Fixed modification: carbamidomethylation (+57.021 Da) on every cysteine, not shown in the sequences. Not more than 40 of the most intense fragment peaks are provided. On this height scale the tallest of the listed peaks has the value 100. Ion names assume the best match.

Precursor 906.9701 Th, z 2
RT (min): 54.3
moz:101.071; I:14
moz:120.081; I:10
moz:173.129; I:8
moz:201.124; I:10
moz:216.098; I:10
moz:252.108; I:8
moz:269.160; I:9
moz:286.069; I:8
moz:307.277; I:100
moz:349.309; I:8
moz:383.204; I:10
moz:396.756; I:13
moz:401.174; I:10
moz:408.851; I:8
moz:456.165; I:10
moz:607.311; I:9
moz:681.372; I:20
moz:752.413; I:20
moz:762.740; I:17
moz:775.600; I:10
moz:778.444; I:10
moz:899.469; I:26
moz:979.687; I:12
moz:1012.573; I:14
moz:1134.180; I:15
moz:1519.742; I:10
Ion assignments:
899.469: y8+
681.372: y6+
752.413: y7+
101.071: immonium Q
1012.573: y9+
120.081: immonium F
383.204: y3+
216.098: b2+
607.311: y5-NH3+
269.160: y2+
Peptide call: NTQTQDLLFAGQLNHL
Estimated probability: 90%
Close rivals: none
Modified residues: none | Molecular formula: C79H125N23O26 | Theoretical neutral mass: 1811.9166 Da | Precursor error: +5.0 ppm | Protein: Putative serine proteinase inhibitor (A0A147BPH4) | Protein's organism: Ixodes ricinus | Measured neutral mass: 1811.926 Da | Residues whose order the peaks leave open: N1-T2, Q3-L7, G11-L13, H15-L16

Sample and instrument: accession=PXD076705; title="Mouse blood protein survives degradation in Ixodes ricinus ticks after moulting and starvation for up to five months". Taxonomy: Ixodes ricinus. The sample: material: whole tick protein extract (pooled ticks). Cleavage enzyme: trypsin. Spectra from Q Exactive HF, fragmentation method HCD.